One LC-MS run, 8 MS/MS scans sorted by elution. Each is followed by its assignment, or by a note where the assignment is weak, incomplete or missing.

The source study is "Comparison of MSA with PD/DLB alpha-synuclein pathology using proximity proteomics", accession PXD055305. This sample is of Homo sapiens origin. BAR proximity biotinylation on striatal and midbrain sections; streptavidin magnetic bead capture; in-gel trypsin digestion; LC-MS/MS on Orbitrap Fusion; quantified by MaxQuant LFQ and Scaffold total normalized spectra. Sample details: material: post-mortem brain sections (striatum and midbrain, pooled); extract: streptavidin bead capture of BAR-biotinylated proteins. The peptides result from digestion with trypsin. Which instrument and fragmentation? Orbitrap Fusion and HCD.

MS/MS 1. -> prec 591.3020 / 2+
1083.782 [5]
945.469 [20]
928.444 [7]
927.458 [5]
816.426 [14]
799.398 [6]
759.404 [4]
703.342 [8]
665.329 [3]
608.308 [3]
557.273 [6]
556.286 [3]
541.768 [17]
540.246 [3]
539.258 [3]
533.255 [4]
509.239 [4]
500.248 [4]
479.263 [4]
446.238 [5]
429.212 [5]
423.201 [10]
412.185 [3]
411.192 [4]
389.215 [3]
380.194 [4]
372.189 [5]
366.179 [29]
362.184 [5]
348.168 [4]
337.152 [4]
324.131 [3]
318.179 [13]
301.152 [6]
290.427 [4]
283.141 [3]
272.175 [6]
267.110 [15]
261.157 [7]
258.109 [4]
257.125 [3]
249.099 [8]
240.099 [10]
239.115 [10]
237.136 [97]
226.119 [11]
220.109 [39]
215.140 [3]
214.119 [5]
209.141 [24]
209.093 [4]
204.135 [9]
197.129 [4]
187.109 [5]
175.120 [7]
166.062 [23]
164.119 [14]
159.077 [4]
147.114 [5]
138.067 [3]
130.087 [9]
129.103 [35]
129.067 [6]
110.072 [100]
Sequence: unidentified

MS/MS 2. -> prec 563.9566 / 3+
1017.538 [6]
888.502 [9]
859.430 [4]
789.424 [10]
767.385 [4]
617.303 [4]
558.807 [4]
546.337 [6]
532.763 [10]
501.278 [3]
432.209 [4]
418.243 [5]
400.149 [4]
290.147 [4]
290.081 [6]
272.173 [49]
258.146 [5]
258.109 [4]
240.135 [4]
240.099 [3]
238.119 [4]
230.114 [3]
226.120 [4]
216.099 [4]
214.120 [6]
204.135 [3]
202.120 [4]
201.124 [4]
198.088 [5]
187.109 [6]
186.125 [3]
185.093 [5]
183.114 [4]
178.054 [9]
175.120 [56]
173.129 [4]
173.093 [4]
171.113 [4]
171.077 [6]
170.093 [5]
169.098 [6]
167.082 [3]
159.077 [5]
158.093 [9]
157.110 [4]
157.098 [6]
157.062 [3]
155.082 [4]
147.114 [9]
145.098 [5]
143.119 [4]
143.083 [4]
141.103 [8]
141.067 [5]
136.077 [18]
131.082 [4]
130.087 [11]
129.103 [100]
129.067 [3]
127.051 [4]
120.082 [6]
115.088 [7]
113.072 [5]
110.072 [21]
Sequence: VGGTSD[+57.0215]VEVNEKKDR (low, 45%); or [+57.0215]-VGGTSDVEVNEKKDR (very low, 25%)
Marked peaks, taking the likeliest candidate:
ion	m/z
a2	129.10
int. GT-CO	131.08
int. GT-H2O	141.07
b2	157.10
y1-H2O	157.11
y1-NH3	158.09
int. GT	159.08
y1	175.12
a3	186.13
int. GGT-H2O	198.09
b3	214.12
int. GGT	216.10
int. EK-H2O	240.14
int. EK	258.15
y2	290.15
y3	418.24
y4	546.34
y9++	558.81
y13++	767.39
y6	789.42
y7	888.50
y8	1017.54

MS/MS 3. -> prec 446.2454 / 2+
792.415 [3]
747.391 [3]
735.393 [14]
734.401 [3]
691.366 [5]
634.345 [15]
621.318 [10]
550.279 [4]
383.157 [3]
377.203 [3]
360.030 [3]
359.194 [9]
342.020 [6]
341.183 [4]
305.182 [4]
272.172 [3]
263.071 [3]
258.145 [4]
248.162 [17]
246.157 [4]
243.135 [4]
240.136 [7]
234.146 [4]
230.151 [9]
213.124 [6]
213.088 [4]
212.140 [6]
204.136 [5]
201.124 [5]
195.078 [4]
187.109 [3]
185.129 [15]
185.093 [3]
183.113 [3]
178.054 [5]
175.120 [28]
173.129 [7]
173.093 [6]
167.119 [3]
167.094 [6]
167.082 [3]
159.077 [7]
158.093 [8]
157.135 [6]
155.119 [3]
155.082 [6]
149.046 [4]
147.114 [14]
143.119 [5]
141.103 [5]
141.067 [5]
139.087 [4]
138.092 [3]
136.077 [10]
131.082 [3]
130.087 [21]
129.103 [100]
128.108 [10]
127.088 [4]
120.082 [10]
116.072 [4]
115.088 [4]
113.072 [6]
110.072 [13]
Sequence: [+57.0215]-VTGSLETK (low, 45%); or VTGSLE[+57.0215]TK (very low, 5%)
Marked peaks, taking the likeliest candidate:
ion	m/z
a1	129.10
y1-NH3	130.09
int. TG-CO	131.08
int. TG-H2O	141.07
y1	147.11
int. TG	159.08
int. SL-CO	173.13
int. SL-H2O	183.11
int. SL	201.12
a2	230.15
b2-H2O	240.14
int. LE	243.14
y2	248.16
b2	258.15
y3-H2O	359.19
y3	377.20
y6	634.35
y7	735.39

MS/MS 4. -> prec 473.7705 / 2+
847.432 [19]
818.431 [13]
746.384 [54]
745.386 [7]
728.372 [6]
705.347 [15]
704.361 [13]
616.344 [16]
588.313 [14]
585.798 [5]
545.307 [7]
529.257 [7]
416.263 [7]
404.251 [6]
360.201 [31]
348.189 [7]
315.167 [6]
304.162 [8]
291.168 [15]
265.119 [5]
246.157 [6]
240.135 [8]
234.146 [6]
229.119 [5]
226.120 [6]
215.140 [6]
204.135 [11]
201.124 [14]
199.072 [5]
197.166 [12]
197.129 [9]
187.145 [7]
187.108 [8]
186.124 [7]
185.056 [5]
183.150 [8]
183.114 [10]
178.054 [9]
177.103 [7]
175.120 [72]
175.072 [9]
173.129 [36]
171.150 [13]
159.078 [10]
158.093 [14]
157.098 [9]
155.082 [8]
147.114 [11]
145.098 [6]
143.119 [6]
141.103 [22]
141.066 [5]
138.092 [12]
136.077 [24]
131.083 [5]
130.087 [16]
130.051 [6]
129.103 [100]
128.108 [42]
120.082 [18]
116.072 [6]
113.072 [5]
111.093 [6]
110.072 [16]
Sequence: KIETRDGK (very low, 25%); or KLD[+57.0215]ELGSK (very low, 20%); or KLDE[+57.0215]LGSK (very low, 15%)
Marked peaks, taking the likeliest candidate:
ion	m/z
y1-H2O	129.10
y1-NH3	130.09
y1	147.11
y2-H2O	186.12
y2-NH3	187.11
y2	204.14
y6	705.35
y7	818.43

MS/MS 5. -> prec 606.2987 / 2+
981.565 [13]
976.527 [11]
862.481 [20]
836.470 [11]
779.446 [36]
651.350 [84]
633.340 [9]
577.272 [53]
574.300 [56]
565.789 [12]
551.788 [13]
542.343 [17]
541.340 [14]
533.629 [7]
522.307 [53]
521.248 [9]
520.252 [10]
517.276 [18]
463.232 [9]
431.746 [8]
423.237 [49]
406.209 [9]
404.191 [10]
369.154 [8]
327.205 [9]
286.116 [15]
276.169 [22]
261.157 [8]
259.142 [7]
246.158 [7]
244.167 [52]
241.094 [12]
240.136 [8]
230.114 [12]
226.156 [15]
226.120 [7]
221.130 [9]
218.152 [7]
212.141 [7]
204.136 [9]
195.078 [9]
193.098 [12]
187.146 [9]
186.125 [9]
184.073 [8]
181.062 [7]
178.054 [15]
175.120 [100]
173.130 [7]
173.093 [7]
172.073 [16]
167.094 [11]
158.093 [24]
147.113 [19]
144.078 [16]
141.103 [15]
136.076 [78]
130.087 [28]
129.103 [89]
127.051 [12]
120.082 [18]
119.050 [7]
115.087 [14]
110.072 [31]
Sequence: [+57.0215]-GGNM[+15.9949]KEVFTR (moderate, 75%)
Marked peaks:
ion	m/z
imm F	120.08
a2	144.08
y1-NH3	158.09
b2	172.07
y1	175.12
y2-NH3	259.14
y2	276.17
b3	286.12
b4-CH4SO	369.15
y3-NH3	406.21
y3	423.24
y4	522.31
precursor-CH4SO++	574.30
y5-H2O	633.34
y5	651.35
y6	779.45
y7-CH4SO	862.48
y8-CH4SO	976.53

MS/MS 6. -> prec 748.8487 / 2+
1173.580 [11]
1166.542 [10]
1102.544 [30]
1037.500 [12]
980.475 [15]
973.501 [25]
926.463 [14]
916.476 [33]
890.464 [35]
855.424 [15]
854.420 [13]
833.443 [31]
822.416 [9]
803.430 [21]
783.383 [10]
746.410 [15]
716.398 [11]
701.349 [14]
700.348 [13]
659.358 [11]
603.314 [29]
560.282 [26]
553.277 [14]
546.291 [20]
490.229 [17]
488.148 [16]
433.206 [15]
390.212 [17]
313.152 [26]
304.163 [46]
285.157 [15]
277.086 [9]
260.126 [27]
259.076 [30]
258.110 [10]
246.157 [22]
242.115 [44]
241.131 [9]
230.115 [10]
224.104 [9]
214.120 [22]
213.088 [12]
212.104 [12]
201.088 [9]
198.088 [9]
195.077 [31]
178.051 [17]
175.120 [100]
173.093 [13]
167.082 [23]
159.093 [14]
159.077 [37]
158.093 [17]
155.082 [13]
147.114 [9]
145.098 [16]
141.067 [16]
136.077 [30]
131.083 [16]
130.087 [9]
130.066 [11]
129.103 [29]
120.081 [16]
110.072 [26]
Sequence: TGTAEM[+15.9949]SSILE[+57.0215]ER (very low, 35%)
Marked peaks:
ion	m/z
a2	131.08
b2-H2O	141.07
y1-NH3	158.09
b2	159.08
y1	175.12
int. GTA-H2O	212.10
int. GTA	230.12
b3-H2O	242.12
b3	260.13
y2	304.16
b4-H2O	313.15
y3	490.23
y4	603.31
y5	716.40
y6	803.43
y7	890.46
y8-CH4SO	973.50
y8	1037.50
y9-CH4SO	1102.54
y9	1166.54
y10-CH4SO	1173.58

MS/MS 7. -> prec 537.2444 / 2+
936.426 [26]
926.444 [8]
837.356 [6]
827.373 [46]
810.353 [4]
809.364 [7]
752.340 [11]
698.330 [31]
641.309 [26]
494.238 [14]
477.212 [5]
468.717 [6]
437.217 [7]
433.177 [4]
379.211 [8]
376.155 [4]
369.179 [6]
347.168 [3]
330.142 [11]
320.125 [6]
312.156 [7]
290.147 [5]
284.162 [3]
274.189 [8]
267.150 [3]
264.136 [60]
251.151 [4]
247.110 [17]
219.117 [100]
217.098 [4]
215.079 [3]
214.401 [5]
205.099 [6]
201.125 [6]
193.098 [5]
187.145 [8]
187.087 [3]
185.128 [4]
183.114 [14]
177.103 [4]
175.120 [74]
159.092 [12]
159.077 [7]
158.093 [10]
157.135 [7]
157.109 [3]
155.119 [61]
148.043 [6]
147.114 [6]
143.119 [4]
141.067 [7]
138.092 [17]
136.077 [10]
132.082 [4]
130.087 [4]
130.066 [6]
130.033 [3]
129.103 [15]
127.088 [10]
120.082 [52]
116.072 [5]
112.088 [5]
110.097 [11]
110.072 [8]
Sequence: M[+15.9949]VEGFFD[+57.0215]R (moderate, 75%)
Marked peaks:
ion	m/z
imm R-NH3	112.09
imm F	120.08
y1-H2O	157.11
y1-NH3	158.09
y1	175.12
int. GF-CO	177.10
b2-CH4SO	183.11
int. GF	205.10
a2	219.12
b2	247.11
b3-CH4SO	312.16
int. FD[+57.0215]	320.13
y2-NH3	330.14
y2	347.17
b4-CH4SO	369.18
b3	376.16
b4	433.18
y3-NH3	477.21
y3	494.24
y4	641.31
y5	698.33
y6-H2O	809.36
y6-NH3	810.35
y6	827.37
y7	926.44

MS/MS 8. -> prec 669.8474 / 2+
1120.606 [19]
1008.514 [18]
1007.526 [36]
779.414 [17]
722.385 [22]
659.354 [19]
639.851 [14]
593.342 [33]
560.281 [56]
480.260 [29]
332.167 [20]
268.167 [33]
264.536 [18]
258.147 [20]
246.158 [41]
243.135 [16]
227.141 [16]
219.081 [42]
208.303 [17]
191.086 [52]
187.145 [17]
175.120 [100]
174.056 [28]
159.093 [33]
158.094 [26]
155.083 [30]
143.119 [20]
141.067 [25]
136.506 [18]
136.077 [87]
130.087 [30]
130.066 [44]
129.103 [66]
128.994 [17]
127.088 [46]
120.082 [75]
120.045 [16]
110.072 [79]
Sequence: M[+15.9949]ALD[+57.0215]IEIAAYR (low, 40%); or M[+15.9949]ALDIE[+57.0215]IAAYR (very low, 30%)
Marked peaks, taking the likeliest candidate:
ion	m/z
imm Y	136.08
b2-CH4SO	155.08
y1-NH3	158.09
y1	175.12
a2	191.09
b2	219.08
b3-CH4SO	268.17
b3	332.17
y4	480.26
y5	593.34
y6	722.39
y8	1007.53
y9	1120.61